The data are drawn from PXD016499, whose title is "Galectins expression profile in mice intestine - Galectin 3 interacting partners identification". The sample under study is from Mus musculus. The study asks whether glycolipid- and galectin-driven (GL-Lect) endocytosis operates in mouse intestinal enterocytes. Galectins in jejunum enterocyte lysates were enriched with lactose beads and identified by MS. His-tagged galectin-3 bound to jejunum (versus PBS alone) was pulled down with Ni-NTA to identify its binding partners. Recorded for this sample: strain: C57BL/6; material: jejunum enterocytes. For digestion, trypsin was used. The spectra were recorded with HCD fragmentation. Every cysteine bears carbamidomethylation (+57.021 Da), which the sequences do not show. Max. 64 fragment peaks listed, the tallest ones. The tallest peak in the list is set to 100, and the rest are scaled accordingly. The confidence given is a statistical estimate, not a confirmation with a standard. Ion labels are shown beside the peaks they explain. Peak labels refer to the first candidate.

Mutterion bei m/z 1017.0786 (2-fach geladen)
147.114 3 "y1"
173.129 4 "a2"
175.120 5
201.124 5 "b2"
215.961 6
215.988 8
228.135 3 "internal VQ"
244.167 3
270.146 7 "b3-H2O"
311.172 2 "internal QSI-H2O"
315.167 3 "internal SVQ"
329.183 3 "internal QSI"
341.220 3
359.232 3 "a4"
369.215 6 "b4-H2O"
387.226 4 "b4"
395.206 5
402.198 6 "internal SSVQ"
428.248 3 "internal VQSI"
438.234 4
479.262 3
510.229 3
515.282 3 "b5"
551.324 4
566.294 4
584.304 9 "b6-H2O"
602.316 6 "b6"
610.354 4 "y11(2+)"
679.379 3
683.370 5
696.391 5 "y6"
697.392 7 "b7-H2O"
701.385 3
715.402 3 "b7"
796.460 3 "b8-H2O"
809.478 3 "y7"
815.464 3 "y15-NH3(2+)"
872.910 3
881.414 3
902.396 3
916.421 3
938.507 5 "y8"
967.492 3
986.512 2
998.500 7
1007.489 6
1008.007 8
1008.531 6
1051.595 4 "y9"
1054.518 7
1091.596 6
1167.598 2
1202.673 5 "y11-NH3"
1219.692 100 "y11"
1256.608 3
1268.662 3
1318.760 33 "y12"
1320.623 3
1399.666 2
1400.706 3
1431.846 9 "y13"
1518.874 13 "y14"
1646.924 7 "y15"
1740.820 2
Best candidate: ISSVQSIVPALEIANAHRK (prob. 99%)
PTMs: none
Matched intensity: 66%
Species: Mus musculus
Residues whose order the peaks leave open: I1-S2, S3-V4, P9-A10, A14-R18